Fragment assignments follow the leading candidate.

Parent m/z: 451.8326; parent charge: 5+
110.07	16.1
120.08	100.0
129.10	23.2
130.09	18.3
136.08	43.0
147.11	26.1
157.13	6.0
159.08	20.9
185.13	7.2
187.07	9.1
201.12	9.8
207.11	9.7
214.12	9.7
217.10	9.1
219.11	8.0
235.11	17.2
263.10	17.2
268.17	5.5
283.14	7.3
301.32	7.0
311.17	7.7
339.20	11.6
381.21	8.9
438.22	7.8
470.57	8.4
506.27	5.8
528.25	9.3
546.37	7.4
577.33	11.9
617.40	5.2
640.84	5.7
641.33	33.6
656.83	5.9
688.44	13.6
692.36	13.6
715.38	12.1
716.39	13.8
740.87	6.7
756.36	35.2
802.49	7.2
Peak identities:
ion	m/z
y1	147.11
y11++	640.84
y13++	740.87
b2	235.11
y1-H2O	129.10
y1-NH3	130.09
b2-H2O	217.10
a2	207.11
immonium H	110.07
immonium Y	136.08
Call: AYGRDIVEAHYRACLYAGVK
Match confidence: about even
Neutral mass: 2254.127 Da

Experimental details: The sample was sourced from Mus musculus. Conditions of this sample: strain: C57BL/10J; extract: SDS lysate, MED FASP LysC and trypsin digest. Proteins were subjected to digestion with trypsin. Instrument: Q Exactive HF, HCD.